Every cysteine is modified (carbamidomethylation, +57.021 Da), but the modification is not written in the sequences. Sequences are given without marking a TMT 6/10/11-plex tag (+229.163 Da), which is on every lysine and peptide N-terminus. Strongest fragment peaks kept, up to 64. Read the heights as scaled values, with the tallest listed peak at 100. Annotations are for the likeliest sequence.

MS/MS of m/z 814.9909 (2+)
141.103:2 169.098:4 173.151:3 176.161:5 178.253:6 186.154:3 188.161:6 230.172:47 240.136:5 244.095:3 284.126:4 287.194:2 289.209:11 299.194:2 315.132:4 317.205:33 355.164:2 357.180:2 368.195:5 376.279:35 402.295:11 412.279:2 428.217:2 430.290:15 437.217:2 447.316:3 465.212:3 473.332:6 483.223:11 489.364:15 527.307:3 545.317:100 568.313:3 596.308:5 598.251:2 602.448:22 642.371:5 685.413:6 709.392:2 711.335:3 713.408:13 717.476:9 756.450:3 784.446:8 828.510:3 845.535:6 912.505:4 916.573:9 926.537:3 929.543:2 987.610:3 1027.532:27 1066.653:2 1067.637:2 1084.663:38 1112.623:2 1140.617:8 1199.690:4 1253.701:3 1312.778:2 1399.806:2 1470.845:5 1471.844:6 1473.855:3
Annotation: 141.103 = internal PA-28, 169.098 = internal PA, 230.172 = cleaved tag, 240.136 = internal PAA, 244.095 = internal QD, 284.126 = internal DPA, 289.209 = a1, 315.132 = internal AQD, 317.205 = b1, 355.164 = internal DPAA, 357.180 = internal QDL, 368.195 = internal PAAQ, 376.279 = y1, 402.295 = a2, 412.279 = b2-18, 428.217 = internal AQDL, 430.290 = b2, 483.223 = internal PAAQD, 489.364 = y2, 527.307 = b3-18, 545.317 = b3, 596.308 = internal PAAQDL, 602.448 = y3, 642.371 = b4, 685.413 = a5, 713.408 = b5, 717.476 = y4, 756.450 = a6, 784.446 = b6, 828.510 = y5-17, 845.535 = y5, 912.505 = b7, 916.573 = y6, 987.610 = y7, 1027.532 = b8, 1066.653 = y8-18, 1067.637 = y8-17, 1084.663 = y8, 1112.623 = a9, 1140.617 = b9, 1199.690 = y9, 1253.701 = b10, 1312.778 = y10
Candidates: {"SIDPAAQDLIK": "secure, 99%"}
Modifications: only the fixed ones | Theoretical neutral mass: 1627.9551 Da | Precursor error: +7.5 ppm | Share of listed intensity explained: 87% | Backbone bonds with an ion: 10 of 10 | Protein match: Carbon monoxide dehydrogenase (Dhaf_0882, B8FX59) | Precursor neutral mass: 1627.967 Da | Order not fixed by the main ion series: none

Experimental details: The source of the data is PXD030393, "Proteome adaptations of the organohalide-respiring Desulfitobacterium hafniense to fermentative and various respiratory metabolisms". Organism(s): Desulfitobacterium hafniense DCB-2. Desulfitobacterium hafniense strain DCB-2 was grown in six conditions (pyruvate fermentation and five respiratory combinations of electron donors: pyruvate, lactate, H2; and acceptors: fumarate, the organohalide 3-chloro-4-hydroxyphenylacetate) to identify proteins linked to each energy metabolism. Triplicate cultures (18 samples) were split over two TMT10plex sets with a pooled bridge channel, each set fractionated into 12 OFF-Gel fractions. Conditions of this sample: strain: DCB-2; material: cells; extract: OFF-Gel peptide fraction; fraction: 01. Proteins were proteolysed with trypsin. Note that the data were acquired on Orbitrap Fusion Lumos with HCD fragmentation.